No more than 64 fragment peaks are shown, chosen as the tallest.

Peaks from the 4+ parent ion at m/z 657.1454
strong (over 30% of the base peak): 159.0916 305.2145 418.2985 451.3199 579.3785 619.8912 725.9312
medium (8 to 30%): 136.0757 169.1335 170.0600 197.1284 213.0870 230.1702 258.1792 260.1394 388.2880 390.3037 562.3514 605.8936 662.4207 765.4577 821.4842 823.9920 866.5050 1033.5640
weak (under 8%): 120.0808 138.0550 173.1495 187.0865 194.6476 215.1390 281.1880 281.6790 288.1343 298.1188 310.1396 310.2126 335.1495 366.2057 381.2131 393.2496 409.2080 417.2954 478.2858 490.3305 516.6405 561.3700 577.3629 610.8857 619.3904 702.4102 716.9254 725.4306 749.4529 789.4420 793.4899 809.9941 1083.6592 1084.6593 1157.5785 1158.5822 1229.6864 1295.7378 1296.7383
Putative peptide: [+304.2071]-IPFSGK[+304.2071]PDPVITWQK[+304.2071]
Confidence: 0.99
Modified residues: a TMTpro tag on the N-terminus, a TMTpro tag on K6 and a TMTpro tag on K15; Molecular formula: C106[13C]21H200N22[15N]6O30; Theoretical neutral mass: 2624.5512 Da; Precursor error: +0.5 ppm; Matched intensity: 75%; Bonds covered: 10 of 14; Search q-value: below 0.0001; From protein: Titin (TTN, Q8WZ42); Organism: Homo sapiens
Fragment annotation: 120.0808 imm(F), 159.0916 imm(W), 169.1335 int. PV-CO, 197.1284 int. PV, 213.0870 int. PD, 215.1390 int. IT, 260.1394 int. TW-CO, 281.6790 y2-NH3^2, 288.1343 int. TW, 305.2145 intact tag, 310.1396 int. PDP, 310.2126 int. PVI, 390.3037 a1, 409.2080 int. PDPV, 418.2985 b1, 451.3199 y1, 490.3305 int. GK[+304.2071], 561.3700 y2-H2O, 562.3514 y2-NH3, 577.3629 int. SGK[+304.2071], 579.3785 y2, 610.8857 b6-H2O^2, 619.8912 b6^2, 662.4207 b3, 702.4102 int. GK[+304.2071]PD, 716.9254 b8-H2O^2, 725.9312 b8^2, 749.4529 b4, 765.4577 y3, 821.4842 int. PFSGK[+304.2071], 823.9920 b10^2, 866.5050 y4

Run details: The sample under study is from Homo sapiens. Proteolysis was carried out with trypsin. Spectra were acquired by HCD fragmentation; the instrument was Orbitrap Exploris 480.